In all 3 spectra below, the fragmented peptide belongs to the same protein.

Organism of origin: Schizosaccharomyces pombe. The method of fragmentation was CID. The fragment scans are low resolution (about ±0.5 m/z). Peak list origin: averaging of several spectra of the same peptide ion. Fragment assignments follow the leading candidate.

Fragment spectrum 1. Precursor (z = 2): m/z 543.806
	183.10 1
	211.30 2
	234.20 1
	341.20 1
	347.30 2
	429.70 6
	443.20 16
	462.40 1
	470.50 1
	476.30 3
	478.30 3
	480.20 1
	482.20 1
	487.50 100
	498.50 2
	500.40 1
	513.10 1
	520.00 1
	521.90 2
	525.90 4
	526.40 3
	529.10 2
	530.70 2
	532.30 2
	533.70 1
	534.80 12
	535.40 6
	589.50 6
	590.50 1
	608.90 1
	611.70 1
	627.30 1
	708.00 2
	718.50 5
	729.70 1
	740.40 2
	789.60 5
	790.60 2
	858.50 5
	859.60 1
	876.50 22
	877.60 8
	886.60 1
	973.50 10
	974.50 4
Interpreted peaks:
y3: 347.30
y4: 476.30
y5: 589.50
y6: 718.50
y7: 789.60
y8: 876.50
y9: 973.50
y9^2+: 487.50
b2: 211.30
y8-H2O: 858.50
y9-H2O^2+: 478.30
precursor-H2O^2+: 534.80
y5 iso1: 590.50
y7 iso1: 790.60
y8 iso1: 877.60
y9 iso1: 974.50
Candidates, best first:
  IPSAELEISK, 99%

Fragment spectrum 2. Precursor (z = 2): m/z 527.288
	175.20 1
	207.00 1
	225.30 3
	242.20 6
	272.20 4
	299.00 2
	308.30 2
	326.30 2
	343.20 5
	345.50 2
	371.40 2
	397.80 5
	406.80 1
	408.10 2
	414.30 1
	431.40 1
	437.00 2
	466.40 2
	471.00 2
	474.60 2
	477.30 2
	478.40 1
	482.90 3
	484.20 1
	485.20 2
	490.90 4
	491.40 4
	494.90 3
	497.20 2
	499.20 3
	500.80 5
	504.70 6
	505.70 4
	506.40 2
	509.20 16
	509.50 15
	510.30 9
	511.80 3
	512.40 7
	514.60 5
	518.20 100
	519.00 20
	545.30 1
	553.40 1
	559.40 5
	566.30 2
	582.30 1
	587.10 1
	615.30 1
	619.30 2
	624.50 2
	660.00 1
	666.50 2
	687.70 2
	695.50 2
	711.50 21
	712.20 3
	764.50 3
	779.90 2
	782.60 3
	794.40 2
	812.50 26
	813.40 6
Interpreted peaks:
y2: 272.20
y6: 711.50
y7: 812.50
b2: 242.20
b3: 343.20
y7-H2O: 794.40
b2-NH3: 225.30
b3-NH3: 326.30
b7-H2O: 764.50
precursor-H2O^2+: 518.20
y7 iso1: 813.40
Candidates, best first:
  IQTPENVPR, 99%

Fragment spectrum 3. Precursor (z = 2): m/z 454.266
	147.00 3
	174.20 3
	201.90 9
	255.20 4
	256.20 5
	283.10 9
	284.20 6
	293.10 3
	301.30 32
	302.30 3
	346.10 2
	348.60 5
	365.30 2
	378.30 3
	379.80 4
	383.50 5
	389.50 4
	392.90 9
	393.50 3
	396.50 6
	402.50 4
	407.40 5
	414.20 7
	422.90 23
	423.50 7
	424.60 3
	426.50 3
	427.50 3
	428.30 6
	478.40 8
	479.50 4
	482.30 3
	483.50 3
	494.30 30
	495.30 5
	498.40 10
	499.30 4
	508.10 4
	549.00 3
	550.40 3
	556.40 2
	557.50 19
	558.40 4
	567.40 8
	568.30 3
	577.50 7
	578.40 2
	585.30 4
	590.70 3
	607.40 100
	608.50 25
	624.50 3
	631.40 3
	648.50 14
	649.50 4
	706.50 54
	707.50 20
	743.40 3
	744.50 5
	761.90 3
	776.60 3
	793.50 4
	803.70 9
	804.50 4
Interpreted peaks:
y1: 147.00
y3: 407.40
y4: 494.30
y5: 607.40
y6: 706.50
y7: 793.50
b2: 201.90
b3: 301.30
b4: 414.20
b6: 648.50
b3-H2O: 283.10
b6-NH3: 631.40
b7-H2O: 743.40
b7-NH3: 744.50
a2: 174.20
y4 iso1: 495.30
y5 iso1: 608.50
b6 iso1: 649.50
y6 iso1: 707.50
Candidates, best first:
  NSVLSFLK, 99%

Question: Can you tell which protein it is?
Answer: Structural maintenance of chromosomes protein 4 (cut3, P41004).

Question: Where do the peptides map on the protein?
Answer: NSVLSFLK (341-348), IQTPENVPR (720-728), IPSAELEISK (846-855).

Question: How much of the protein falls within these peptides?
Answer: The coverage comes to 27 of 1324 residues, or 2%.